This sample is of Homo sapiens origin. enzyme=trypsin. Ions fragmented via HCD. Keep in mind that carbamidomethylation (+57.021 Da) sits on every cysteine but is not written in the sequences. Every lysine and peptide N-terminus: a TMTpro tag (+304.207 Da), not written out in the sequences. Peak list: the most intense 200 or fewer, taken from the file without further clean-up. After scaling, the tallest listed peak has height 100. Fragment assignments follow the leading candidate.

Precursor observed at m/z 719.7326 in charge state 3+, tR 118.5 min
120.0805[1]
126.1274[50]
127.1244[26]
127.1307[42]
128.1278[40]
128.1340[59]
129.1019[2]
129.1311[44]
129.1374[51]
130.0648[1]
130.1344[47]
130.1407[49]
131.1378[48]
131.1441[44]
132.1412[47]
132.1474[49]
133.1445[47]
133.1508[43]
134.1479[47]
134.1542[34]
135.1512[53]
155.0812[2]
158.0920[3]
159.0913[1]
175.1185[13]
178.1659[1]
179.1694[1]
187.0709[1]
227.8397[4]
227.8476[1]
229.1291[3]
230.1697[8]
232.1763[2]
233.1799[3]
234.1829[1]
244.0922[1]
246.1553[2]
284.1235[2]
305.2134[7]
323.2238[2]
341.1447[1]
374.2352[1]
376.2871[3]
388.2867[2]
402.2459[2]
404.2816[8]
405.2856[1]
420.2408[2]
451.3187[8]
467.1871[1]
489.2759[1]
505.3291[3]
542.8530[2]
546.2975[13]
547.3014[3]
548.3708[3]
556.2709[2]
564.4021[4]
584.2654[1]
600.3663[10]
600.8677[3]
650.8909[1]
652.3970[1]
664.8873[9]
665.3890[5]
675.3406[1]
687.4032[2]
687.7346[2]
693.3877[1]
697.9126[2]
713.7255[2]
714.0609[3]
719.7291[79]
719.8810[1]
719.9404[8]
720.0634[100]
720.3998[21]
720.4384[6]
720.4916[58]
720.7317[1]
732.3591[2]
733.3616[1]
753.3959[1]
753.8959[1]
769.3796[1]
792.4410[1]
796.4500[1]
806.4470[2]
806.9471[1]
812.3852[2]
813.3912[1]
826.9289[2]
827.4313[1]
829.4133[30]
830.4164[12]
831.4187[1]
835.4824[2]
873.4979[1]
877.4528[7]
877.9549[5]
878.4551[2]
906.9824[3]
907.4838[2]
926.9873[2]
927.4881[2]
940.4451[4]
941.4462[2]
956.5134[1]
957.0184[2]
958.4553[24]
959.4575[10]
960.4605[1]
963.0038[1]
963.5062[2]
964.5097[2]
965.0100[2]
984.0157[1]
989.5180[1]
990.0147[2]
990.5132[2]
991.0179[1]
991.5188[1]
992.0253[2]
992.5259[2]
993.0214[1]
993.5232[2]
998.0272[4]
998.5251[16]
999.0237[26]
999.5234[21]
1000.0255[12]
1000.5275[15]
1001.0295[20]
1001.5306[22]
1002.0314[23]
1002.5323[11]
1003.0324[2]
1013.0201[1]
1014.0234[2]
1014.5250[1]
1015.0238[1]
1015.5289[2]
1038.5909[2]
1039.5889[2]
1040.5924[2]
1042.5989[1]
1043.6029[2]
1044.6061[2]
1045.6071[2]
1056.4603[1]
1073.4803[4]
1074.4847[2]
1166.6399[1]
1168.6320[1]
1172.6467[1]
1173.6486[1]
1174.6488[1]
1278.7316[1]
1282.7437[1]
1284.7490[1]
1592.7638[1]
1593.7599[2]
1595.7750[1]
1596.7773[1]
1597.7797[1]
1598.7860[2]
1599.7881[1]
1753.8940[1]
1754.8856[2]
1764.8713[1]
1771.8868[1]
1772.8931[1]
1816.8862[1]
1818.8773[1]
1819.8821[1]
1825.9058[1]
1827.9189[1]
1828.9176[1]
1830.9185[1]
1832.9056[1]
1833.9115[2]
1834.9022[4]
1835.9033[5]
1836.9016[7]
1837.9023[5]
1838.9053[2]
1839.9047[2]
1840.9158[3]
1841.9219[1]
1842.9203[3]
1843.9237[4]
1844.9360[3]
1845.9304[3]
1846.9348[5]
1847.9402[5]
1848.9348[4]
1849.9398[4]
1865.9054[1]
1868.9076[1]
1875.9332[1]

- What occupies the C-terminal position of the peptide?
  R = arginine.

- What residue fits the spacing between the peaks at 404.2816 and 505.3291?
  The interval measures 101.0475 and matches threonine (T), residue mass 101.0477.

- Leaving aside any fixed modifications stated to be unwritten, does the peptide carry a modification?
  None to report.

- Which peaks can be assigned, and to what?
  175.1185 [y1 +R] | 246.1553 [y2 +A] | 402.2459 [y4 +GV] | 489.2759 [y5 +S] | 546.2975 [y6 +G] | 675.3406 [y7 +E] | 732.3591 [y8 +G] | 829.4133 [y9 +P] | 958.4553 [y10 +E] | 1073.4803 [y11 +D] | 753.3959 [y12^2 +K] | 826.9289 [y13^2 +F] | 1753.8940 [y14 +T] | 877.4528 [y14^2] | 404.2816 [b1 +V] | 505.3291 [b2 +T] | 652.3970 [b3 +F] | 542.8530 [b4^2 +K] | 600.3663 [b5^2 +D] | 664.8873 [b6^2 +E] | 806.4470 [b9^2 +PGE] | 906.9824 [b12^2 +GSG] | 956.5134 [b13^2 +V] | 992.0253 [b14^2 +A] | 158.0920 [y1-NH3] | 229.1291 [y2-NH3] | 812.3852 [y9-NH3] | 940.4451 [y10-H2O] | 1056.4603 [y11-NH3] | 376.2871 [a1] | 713.7255 [parent-H2O^3] | 719.7291 [parent^3] | 155.0812 [int PG] | 187.0709 [int GE] | 244.0922 [int GEG] | 284.1235 [int EPG] | 341.1447 [int PGEG] | 796.4500 [int TFKD] | 120.0805 [F immonium] | 305.2134 [cleaved tag] | 126.1274 [reporter ion] | 127.1244 [reporter ion] | 127.1307 [reporter ion] | 128.1278 [reporter ion] | 128.1340 [reporter ion] | 129.1311 [reporter ion] | 129.1374 [reporter ion] | 130.1344 [reporter ion] | 130.1407 [reporter ion] | 131.1378 [reporter ion] | 131.1441 [reporter ion] | 132.1412 [reporter ion] | 132.1474 [reporter ion] | 133.1445 [reporter ion] | 133.1508 [reporter ion] | 134.1479 [reporter ion] | 134.1542 [reporter ion] | 135.1512 [reporter ion] | 405.2856 [b1 13C] | 547.3014 [y6 13C] | 600.8677 [b5^2 13C] | 665.3890 [b6^2 13C] | 714.0609 [parent-H2O^3 13C] | 720.0634 [parent^3 13C] | 720.3998 [parent^3 13C2] | 720.7317 [parent^3 13C3] | 733.3616 [y8 13C] | 753.8959 [y12^2 13C] | 806.9471 [b9^2 13C] | 813.3912 [y9-NH3 13C] | 827.4313 [y13^2 13C] | 830.4164 [y9 13C] | 831.4187 [y9 13C2] | 877.9549 [y14^2 13C] | 878.4551 [y14^2 13C2] | 907.4838 [b12^2 13C] | 941.4462 [y10-H2O 13C] | 957.0184 [b13^2 13C] | 959.4575 [y10 13C] | 960.4605 [y10 13C2] | 992.5259 [b14^2 13C] | 993.0214 [b14^2 13C2] | 993.5232 [b14^2 13C3] | 1074.4847 [y11 13C] | 1754.8856 [y14 13C]

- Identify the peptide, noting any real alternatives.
  1) VTFKDEPGEGSGVAR | very high, 99%

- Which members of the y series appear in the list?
  y1, y2, y4, y5, y6, y7, y8, y9, y10, y11, y12, y13 and y14.

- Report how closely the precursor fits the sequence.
  With a calculated m/z of 719.7314, the error comes to +1.7 ppm.